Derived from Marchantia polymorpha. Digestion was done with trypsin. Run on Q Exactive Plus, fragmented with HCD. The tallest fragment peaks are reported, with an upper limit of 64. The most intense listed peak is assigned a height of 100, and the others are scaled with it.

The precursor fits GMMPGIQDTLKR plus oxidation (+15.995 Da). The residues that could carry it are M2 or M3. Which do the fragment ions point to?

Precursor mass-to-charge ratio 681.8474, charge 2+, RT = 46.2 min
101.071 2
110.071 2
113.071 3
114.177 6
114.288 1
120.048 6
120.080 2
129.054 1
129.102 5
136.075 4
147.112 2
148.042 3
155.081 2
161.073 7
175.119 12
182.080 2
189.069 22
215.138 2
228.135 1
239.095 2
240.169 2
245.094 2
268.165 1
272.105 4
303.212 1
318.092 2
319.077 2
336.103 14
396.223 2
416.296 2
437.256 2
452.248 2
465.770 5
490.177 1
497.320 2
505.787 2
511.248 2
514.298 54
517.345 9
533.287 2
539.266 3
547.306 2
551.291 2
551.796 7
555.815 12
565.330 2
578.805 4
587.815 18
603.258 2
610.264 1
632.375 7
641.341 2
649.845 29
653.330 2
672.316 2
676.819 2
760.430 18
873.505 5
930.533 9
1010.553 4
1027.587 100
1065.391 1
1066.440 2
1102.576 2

Site: M3. Peptide: GMM[Oxidation]PGIQDTLKR. The assignment to M3 agrees with b2 at 189.069 and y10 2+ at 587.815, while the assignment to M2 does not.

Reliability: 99%
What each peak is: 175.119 -> y1; 303.212 -> y2; 416.296 -> y3; 517.345 -> y4; 632.375 -> y5; 760.430 -> y6; 873.505 -> y7; 437.256 -> y7 2+; 930.533 -> y8; 465.770 -> y8 2+; 1027.587 -> y9; 514.298 -> y9 2+; 587.815 -> y10 2+; 653.330 -> y11 2+; 189.069 -> b2; 336.103 -> b3; 490.177 -> b5; 603.258 -> b6; 1010.553 -> y9-NH3; 505.787 -> y9-NH3 2+; 555.815 -> y10-CH4SO 2+; 578.805 -> y10-H2O 2+; 272.105 -> b3-CH4SO; 318.092 -> b3-H2O; 539.266 -> b6-CH4SO; 161.073 -> a2; 649.845 -> parent-CH4SO 2+; 155.081 -> int PG; 215.138 -> int TL; 245.094 -> int M[Oxidation]P; 268.165 -> int PGI; 396.223 -> int PGIQ; 511.248 -> int PGIQD; 101.071 -> imm(Q)